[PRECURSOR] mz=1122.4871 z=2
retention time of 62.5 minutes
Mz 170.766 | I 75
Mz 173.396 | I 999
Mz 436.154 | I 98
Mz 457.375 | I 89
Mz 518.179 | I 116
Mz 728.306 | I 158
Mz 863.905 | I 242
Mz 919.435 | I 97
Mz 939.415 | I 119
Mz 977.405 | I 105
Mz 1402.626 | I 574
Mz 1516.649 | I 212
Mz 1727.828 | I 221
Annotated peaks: 1402.626 = y11 | 1516.649 = y12 | 863.905 = y14++ | 518.179 = b5 | 728.306 = b7 | 939.415 = b9 | 919.435 = y15-H2O++
Rank 1: ADSDEPINPFQFMMDDIMK
Confidence in the match: low, 60%
Alternative assignments: anything else, low, 40%
Observed mass: 2242.960 Da

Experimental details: Source species: Ferrimicrobium acidiphilum DSM 19497. Experimental condition: run type: fraction series; strain: DSM 19497; material: cells; fraction: basic reverse phase fraction 12. Protease: trypsin. Instrument: Orbitrap Fusion (fragmentation by HCD).